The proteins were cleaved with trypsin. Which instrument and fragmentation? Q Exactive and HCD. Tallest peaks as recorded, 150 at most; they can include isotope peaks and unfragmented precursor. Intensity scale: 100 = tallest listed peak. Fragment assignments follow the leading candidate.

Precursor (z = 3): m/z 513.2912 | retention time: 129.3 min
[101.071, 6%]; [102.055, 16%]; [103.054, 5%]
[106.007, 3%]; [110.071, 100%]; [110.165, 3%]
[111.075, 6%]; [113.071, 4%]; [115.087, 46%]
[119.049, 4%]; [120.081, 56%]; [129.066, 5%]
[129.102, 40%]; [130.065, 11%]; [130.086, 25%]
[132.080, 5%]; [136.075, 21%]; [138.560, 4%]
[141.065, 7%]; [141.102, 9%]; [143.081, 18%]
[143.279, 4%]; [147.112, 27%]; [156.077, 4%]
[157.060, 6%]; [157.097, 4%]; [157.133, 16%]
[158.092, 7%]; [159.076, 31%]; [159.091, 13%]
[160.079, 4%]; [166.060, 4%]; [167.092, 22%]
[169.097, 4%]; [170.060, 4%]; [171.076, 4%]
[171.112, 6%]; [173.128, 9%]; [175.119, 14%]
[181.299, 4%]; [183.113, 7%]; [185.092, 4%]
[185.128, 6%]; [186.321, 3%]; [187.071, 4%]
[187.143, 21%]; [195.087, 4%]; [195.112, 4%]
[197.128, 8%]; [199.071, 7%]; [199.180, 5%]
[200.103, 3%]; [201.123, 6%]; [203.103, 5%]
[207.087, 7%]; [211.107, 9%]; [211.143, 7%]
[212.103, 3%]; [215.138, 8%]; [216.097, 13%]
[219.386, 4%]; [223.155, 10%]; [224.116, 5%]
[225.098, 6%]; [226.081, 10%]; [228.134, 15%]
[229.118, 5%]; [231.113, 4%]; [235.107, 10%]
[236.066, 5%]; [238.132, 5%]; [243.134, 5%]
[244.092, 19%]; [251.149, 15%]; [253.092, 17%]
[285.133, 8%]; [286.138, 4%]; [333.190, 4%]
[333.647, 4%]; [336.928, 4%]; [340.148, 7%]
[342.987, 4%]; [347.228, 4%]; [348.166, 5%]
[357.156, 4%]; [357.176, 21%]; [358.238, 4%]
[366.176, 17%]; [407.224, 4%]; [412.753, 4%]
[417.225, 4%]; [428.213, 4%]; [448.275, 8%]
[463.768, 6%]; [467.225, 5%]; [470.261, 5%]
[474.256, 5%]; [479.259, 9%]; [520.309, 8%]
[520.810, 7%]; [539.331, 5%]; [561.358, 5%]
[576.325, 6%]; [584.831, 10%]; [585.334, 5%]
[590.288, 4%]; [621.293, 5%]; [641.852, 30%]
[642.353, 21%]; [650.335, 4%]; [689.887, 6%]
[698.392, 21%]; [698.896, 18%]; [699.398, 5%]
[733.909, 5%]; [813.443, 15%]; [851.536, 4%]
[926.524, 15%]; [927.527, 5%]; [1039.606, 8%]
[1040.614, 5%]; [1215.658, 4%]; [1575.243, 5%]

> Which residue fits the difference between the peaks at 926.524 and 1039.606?
The spacing of 113.082 matches leucine or isoleucine (L/I), whose residue mass is 113.084.

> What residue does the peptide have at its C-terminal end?
Lysine (K).

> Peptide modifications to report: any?
No reportable modification.

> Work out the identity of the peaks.
110.071 (immonium H), 115.087 (a2), 129.102 (y1-H2O), 641.852 (y11²⁺), 147.112 (y1), 130.086 (y1-NH3), 642.353 (y11²⁺ isotope), 698.392 (y12²⁺), 357.176 (internal LNE), 143.081 (b2), 698.896 (y12²⁺ isotope), 366.176 (internal IDH), 102.055 (immonium E), 813.443 (y7), 926.524 (y8), 584.831 (y10²⁺), 479.259 (internal LIDH), 448.275 (y4), 520.309 (y9²⁺), 1039.606 (y9), 520.810 (y9²⁺ isotope), 463.768 (y8²⁺), 689.887 (y12-NH3²⁺), 111.075 (immonium H isotope), 733.909 (y13²⁺), 561.358 (y5), 1040.614 (y9 isotope), 585.334 (y10²⁺ isotope), 927.527 (y8 isotope), 470.261 (internal LNEL), 467.225 (internal DHIT), 699.398 (y12²⁺ 2nd isotope), 347.228 (y3), 407.224 (y7²⁺), 428.213 (internal ALNE)

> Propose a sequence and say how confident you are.
1. AALNELIDHITTVK: 0.99